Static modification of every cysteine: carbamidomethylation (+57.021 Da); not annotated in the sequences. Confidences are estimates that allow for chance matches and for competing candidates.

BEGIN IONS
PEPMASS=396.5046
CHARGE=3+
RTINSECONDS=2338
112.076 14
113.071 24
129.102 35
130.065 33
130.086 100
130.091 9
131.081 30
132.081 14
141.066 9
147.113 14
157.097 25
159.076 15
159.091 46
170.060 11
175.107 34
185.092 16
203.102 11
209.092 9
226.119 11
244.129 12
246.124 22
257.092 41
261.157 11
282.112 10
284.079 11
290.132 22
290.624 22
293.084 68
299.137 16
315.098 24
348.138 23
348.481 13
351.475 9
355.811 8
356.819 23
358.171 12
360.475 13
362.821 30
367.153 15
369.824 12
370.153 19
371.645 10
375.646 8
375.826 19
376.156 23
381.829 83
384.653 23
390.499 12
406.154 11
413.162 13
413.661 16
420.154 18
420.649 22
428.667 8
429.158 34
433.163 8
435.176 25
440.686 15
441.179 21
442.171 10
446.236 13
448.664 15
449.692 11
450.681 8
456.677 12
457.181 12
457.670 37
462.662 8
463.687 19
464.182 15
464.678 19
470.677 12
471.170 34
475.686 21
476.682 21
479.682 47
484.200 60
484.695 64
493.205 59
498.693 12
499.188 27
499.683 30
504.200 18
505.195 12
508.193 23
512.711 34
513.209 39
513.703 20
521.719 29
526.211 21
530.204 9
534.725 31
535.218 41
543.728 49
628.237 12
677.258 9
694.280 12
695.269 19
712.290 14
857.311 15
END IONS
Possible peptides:
- TTSWDLANNK and a calcium ion in place of two protons (+37.947 Da), position not fixed by the fragments (prob. 0.90)
Protein match: Lectin (LE1, P05046) | Location: 183-192 | Protein's organism: Glycine max | Observed mass: 1186.492 Da
Labelled peaks:
mz,ion
147.113,y1 +K
261.157,y2 +N
131.081,y2²⁺
446.236,y4 +AN
712.290,y6 +D[Cation:Ca]L
449.692,y7²⁺ +W
493.205,y8²⁺ +S
543.728,y9²⁺ +T
362.821,y9³⁺
203.102,b2 +TT
290.132,b3 +S
129.102,y1-H2O
130.086,y1-NH3
244.129,y2-NH3
358.171,y3-NH3
694.280,y6-H2O
695.269,y6-NH3
348.138,y6-NH3²⁺
440.686,y7-H2O²⁺
441.179,y7-NH3²⁺
484.200,y8-H2O²⁺
484.695,y8-NH3²⁺
534.725,y9-H2O²⁺
535.218,y9-NH3²⁺
185.092,b2-H2O
175.107,a2
390.499,prec-H2O³⁺
159.091,imm. W

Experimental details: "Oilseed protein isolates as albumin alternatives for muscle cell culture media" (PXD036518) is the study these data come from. Recorded for this sample: organism: Glycine max; material: soybean protein isolate; extract: alkaline extraction, acid precipitation, soluble at pH 7.2, ultrafiltration 3 kDa. Enzymatic digestion was performed using trypsin. The mass spectrometer used was Orbitrap Exploris 480, with HCD as the fragmentation method.